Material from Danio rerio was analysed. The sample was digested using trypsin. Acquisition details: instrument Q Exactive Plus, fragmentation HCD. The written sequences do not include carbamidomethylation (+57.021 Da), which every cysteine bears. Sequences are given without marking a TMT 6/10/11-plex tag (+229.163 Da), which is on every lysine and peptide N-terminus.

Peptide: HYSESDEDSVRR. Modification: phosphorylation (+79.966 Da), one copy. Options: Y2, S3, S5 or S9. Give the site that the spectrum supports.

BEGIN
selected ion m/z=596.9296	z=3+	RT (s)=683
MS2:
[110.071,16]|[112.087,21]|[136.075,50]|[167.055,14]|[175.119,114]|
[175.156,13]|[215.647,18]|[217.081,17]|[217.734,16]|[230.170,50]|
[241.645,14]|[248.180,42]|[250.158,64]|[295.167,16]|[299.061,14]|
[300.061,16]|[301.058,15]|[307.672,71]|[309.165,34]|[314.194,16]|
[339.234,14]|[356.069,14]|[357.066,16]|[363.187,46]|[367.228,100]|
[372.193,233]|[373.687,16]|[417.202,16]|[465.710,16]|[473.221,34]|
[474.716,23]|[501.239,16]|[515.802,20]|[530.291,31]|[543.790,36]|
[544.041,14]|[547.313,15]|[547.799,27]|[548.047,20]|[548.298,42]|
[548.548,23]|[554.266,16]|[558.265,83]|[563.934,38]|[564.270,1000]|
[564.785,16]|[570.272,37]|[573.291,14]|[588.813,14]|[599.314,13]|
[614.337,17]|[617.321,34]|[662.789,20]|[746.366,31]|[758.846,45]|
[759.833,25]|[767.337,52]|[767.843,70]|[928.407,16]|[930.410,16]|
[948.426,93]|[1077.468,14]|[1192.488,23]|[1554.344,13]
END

The ions b6^2 at 474.716, b6 at 948.426 and b8 at 1192.488 fit S9 and not S5. The observation of b3^2 at 309.165, b3 at 617.321 and b6 at 948.426 is consistent with S9 and inconsistent with S3. The modification must be on S9, not on Y2, to fit b3^2 at 309.165, b3 at 617.321 and b6 at 948.426. The modification sits at S9, so the peptide is HYSESDEDS[Phospho]VRR.

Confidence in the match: 99%
Interpreted peaks: 110.071 is imm. H, 112.087 is imm. R-NH3, 136.075 is imm. Y, 175.119 is y1, 215.647 is y3^2, 217.081 is internal SE, 230.170 is whole tag, 250.158 is y4-H3PO4^2, 307.672 is y5-H3PO4^2, 309.165 is b3^2, 314.194 is y2-NH3, 339.234 is a1, 367.228 is b1, 372.193 is y6-H3PO4^2, 373.687 is b4^2, 417.202 is b5^2, 465.710 is b6-H2O^2, 473.221 is y8-H3PO4^2, 474.716 is b6^2, 530.291 is b2, 564.270 is precursor-H3PO4^3, 599.314 is b3-H2O, 614.337 is y5-H3PO4, 617.321 is b3, 662.789 is y11-H3PO4^2, 746.366 is b4, 758.846 is b11-H3PO4^2, 930.410 is b6-H2O, 948.426 is b6, 1077.468 is b7, 1192.488 is b8